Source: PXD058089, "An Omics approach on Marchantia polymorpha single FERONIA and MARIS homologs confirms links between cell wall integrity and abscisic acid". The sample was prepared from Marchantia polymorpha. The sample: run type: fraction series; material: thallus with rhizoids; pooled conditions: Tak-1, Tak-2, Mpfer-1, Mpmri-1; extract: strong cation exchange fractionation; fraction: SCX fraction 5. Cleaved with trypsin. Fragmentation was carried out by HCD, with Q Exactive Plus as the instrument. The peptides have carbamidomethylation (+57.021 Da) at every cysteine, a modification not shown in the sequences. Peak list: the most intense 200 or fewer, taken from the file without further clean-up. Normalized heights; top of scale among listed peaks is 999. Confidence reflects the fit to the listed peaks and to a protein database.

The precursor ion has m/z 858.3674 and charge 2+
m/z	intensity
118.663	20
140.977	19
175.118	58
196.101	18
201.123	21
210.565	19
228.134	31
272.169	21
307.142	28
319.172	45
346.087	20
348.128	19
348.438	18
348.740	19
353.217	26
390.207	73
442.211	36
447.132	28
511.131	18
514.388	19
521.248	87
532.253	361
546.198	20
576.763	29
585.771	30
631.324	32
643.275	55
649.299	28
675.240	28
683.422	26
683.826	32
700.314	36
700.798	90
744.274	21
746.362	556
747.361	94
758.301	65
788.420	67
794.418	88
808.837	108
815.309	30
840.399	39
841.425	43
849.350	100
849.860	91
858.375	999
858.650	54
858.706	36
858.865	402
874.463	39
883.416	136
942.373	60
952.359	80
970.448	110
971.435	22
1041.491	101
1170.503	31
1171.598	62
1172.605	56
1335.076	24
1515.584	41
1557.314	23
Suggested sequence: VTDDDEASHPQMAGSR
Reliability: 99%
PTMs: none | Theoretical neutral mass: 1714.7217 Da | Intensity explained: 41% | Bond coverage: 14 of 15 | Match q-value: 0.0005 | Protein match: Uncharacterized protein (AXG93_593s1040, A0A176WP54) | Observed mass: 1714.720 Da
Annotation: 175.118 -> y1 +R, 319.172 -> y3 +GS, 390.207 -> y4 +A, 521.248 -> y5 +M, 649.299 -> y6 +Q, 746.362 -> y7 +P, 883.416 -> y8 +H, 442.211 -> y8++, 970.448 -> y9 +S, 1041.491 -> y10 +A, 585.771 -> y11++ +E, 643.275 -> y12++ +D, 700.798 -> y13++ +D, 1515.584 -> y14 +D, 758.301 -> y14++, 808.837 -> y15++ +T, 201.123 -> b2 +VT, 546.198 -> b5 +DDD, 675.240 -> b6 +E, 576.763 -> y11-H2O++, 815.309 -> b8-H2O, 952.359 -> b9-H2O, 849.350 -> prec-H2O++, 346.087 -> int(DDD), 447.132 -> int(TDDD), 747.361 -> y7 iso1